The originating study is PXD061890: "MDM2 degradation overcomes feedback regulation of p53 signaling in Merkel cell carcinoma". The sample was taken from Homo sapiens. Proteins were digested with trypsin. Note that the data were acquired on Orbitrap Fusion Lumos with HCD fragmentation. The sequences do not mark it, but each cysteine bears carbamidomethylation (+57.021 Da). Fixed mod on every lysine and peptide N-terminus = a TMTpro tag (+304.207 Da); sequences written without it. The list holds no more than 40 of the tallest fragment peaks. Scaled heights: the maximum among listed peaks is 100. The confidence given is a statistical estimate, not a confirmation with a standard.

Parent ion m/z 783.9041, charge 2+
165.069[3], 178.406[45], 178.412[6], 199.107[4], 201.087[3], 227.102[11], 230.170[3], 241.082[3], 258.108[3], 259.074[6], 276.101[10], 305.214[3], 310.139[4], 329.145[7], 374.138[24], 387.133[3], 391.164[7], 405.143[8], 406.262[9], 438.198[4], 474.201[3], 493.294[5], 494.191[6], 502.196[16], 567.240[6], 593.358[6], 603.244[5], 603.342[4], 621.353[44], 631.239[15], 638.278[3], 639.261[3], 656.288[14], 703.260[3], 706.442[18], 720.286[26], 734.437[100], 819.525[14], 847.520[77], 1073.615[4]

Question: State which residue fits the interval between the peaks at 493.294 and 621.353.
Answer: Subtraction gives 128.059, which matches the residue mass of glutamine (Q) (128.059).

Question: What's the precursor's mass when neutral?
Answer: 1565.794 Da, which is the difference m/z − 1.00728 multiplied by 2.

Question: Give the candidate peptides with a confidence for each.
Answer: TSQLIPEM(+15.99)QEA
Confidence: 0.99
Alternative assignments: nothing close

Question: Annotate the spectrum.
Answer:
  494.191 y4+
  720.286 y6+ +PE
  406.262 b1+ +T
  493.294 b2+ +S
  621.353 b3+ +Q
  734.437 b4+ +L
  847.520 b5+ +I
  1073.615 b7+ +PE
  201.087 y2-H2O+
  329.145 y3-H2O+
  656.288 y6-CH4SO+
  703.260 y6-NH3+
  603.342 b3-H2O+
  593.358 a3+
  706.442 a4+
  819.525 a5+
  199.107 int(PE-CO)
  227.102 int(PE)
  258.108 int(QE)
  276.101 int(M(+15.99)Q)
  374.138 int(PEM(+15.99))
  387.133 int(EM(+15.99)Q-H2O)
  405.143 int(EM(+15.99)Q)
  502.196 int(PEM(+15.99)Q)
  631.239 int(PEM(+15.99)QE)
  305.214 tag ion

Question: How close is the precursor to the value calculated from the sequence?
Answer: The deviation from the calculated m/z of 783.9039 is +0.3 ppm.

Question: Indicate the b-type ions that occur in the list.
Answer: b1, b2, b3, b4, b5 and b7.

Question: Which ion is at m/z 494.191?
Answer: Ion: y4+. m/z: 494.191. Corresponds to the last 4 residues (MQEA), charge 1+.

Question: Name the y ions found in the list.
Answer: y4 and y6.